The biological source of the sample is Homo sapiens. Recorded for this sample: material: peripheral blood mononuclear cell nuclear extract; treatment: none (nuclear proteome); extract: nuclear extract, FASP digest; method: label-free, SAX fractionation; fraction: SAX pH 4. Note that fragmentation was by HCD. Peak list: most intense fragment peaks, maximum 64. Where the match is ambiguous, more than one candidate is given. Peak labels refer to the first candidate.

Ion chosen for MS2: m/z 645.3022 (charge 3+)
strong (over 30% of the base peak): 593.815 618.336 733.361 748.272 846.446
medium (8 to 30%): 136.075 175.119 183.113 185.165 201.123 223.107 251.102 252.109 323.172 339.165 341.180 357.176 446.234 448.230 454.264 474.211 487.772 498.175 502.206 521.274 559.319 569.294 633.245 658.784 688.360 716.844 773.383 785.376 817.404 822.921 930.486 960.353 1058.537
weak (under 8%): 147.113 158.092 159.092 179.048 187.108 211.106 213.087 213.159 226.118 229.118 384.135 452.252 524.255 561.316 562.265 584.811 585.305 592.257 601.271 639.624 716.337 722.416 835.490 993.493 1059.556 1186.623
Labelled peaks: 136.075 (imm(Y)) | 158.092 (y1-NH3) | 159.092 (imm(W)) | 175.119 (y1) | 201.123 (LN[Deamidated]-CO internal) | 213.087 (DP internal) | 223.107 (a2) | 229.118 (LN[Deamidated] internal) | 251.102 (b2) | 252.109 (NH internal) | 341.180 (PDK internal) | 384.135 (HMD internal) | 448.230 (y3) | 454.264 (PDKL internal) | 474.211 (a4) | 487.772 (y8++) | 498.175 (NHMD internal) | 502.206 (b4) | 561.316 (y4) | 569.294 (PDKLN[Deamidated] internal) | 584.811 (y10-H2O++) | 585.305 (y10-NH3++) | 592.257 (b10-H2O++) | 593.815 (y10++) | 601.271 (b10++) | 618.336 (y5) | 633.245 (b5) | 639.624 (p-NH3+++) | 658.784 (b11++) | 716.337 (y6-NH3) | 716.844 (y12++) | 733.361 (y6) | 748.272 (b6) | 785.376 (y13++) | 846.446 (y7) | 960.353 (b8) | 1186.623 (y10)
Possible sequences:
1. SYNHMDPDKLN[Deamidated]GLWSR 99%
Mods: deamidation on N11 | Precursor error: +3.1 ppm | Source protein: Torsin-1A-interacting protein 1 (TOR1AIP1, Q5JTV8) | Protein positions: 548-563 | Organism: Homo sapiens